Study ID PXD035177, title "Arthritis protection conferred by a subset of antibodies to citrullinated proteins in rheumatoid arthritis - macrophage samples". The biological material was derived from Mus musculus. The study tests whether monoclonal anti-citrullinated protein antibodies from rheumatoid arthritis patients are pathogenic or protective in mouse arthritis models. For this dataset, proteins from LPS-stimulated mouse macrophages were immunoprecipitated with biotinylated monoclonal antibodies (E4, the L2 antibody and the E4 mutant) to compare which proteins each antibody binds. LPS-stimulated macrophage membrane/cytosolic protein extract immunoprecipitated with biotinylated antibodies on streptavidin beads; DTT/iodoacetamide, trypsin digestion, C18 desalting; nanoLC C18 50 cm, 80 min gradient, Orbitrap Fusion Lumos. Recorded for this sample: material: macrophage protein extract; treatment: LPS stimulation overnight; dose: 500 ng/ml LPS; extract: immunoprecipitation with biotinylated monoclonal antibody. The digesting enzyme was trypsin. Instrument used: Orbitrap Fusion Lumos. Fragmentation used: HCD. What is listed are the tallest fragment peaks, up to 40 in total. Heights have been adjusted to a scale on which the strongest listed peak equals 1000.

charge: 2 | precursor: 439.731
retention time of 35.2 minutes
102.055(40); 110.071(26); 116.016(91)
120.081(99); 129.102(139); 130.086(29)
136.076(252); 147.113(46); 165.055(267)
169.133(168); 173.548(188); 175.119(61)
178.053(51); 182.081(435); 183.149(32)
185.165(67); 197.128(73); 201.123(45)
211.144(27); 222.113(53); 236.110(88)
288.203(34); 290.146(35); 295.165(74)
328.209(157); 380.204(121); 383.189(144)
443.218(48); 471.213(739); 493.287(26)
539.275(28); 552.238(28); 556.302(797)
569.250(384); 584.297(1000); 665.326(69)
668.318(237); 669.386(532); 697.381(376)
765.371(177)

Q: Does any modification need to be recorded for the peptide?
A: The answer is yes: carbamidomethylation on C6.

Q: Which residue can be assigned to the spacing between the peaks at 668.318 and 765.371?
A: The residue mass of proline (P) is 97.053, which matches the gap of 97.053.

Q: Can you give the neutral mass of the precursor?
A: Result 877.447 Da; calc: (m/z − 1.00728) × 2.

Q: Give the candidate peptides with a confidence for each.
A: IPVSFC[+57.0215]R
Assignment confidence: fairly high

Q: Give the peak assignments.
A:
ion	m/z
imm. F	120.081
y1	175.119
a2	183.149
b2	211.144
y6²⁺	383.189
y4	569.250
y5	668.318
y6	765.371

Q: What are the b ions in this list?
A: b2.

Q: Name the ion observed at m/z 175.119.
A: m/z 175.119 is assigned as y1, that is, the last residue (R), charge 1+.

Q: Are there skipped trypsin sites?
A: None.

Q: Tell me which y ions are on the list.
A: y1, y4, y5 and y6.